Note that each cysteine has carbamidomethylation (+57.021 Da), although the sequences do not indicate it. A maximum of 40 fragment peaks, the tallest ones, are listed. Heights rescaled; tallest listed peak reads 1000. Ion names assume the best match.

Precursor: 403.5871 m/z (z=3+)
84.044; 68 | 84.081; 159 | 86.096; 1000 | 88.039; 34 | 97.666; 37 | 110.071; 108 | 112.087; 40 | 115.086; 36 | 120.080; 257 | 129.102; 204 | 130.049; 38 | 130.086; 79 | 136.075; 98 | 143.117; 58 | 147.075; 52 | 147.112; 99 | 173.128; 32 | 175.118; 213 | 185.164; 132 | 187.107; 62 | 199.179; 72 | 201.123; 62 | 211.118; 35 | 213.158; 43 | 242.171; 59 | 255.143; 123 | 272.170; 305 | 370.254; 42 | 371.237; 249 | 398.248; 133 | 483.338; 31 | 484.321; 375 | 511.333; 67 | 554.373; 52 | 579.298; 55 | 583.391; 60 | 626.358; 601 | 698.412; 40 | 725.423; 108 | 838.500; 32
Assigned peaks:
- immonium L/I, 86.096
- immonium D, 88.039
- immonium R-NH3, 112.087
- y1, 175.118
- internal VL-CO, 185.164
- b2-NH3, 211.118
- internal VL, 213.158
- y2-NH3, 255.143
- y2, 272.170
- a4, 370.254
- y3, 371.237
- b4, 398.248
- a5, 483.338
- y4, 484.321
- b5, 511.333
- y5, 583.391
- b6, 626.358
- y6, 698.412
- b7, 725.423
Assignment: ARGLIDVLVPR
Confidence in the match: high
Mods: none
Elemental formula: C54H97N17O14
Theoretical neutral mass: 1207.7401 Da
Bonds covered: 7 of 10
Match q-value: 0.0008
Measured neutral mass: 1207.739 Da

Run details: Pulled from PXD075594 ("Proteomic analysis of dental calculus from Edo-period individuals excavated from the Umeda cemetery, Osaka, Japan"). The peptides come from proteins digested with trypsin. Tandem mass spectra were obtained on Q Exactive Plus by means of HCD fragmentation.